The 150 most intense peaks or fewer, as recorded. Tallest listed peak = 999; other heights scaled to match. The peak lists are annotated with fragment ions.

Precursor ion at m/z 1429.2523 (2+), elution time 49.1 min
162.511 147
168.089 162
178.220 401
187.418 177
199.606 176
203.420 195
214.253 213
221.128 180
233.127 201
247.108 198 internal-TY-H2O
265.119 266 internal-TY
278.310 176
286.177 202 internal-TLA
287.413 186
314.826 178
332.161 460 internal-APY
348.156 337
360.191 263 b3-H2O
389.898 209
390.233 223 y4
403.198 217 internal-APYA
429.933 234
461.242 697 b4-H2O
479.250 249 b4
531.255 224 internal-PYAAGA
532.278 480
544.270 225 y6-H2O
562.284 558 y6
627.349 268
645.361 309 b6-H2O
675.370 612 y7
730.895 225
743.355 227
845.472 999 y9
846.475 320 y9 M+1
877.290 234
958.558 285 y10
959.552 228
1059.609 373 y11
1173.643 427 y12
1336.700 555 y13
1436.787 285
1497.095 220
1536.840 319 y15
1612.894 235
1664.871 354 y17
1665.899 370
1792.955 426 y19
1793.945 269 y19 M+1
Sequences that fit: {"LTYTLAPYAAGAGATVYNTIGIIGDATAK": "90%"}
Mass error: -0.3 ppm
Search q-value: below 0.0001
Protein: Hypothetical lipoprotein (Fjoh_1407, A5FK33)
Precursor neutral mass: 2856.490 Da
Order taken from the database: L1-T4, L5-A10, G11-A12, G13-A14, T15-V16, G21-I22, G24-D25, A26-K29

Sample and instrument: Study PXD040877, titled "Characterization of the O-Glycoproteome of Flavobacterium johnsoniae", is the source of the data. Sample from Flavobacterium johnsoniae UW101. Sample details: strain: UW101; extract: SDS-PAGE gel bands, trypsin digest. Digested with trypsin. Acquired on Orbitrap Fusion Lumos.